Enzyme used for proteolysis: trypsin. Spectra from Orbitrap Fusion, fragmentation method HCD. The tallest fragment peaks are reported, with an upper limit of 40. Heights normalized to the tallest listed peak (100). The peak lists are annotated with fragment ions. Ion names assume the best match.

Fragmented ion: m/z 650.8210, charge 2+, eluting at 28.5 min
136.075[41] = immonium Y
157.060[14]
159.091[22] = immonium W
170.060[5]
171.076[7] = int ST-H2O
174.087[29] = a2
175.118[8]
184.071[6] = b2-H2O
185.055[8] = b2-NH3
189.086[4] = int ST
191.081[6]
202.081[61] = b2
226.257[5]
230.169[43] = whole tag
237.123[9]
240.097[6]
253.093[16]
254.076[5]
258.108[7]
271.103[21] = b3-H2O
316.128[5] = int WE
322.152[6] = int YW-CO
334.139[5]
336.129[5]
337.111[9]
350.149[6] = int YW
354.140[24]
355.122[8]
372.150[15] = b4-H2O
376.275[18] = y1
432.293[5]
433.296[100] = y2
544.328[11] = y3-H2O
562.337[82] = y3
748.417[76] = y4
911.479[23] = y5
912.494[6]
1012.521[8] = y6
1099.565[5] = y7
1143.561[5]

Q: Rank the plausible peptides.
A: NSSTYWEGK[TMT6plex]
How sure: 99%

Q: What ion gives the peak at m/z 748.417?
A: m/z 748.417 = y4; the last 4 residues (WEGK), charge 1+.

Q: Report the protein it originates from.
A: Threonine--tRNA ligase 1, cytoplasmic (TARS1, P26639), residues 280 to 288.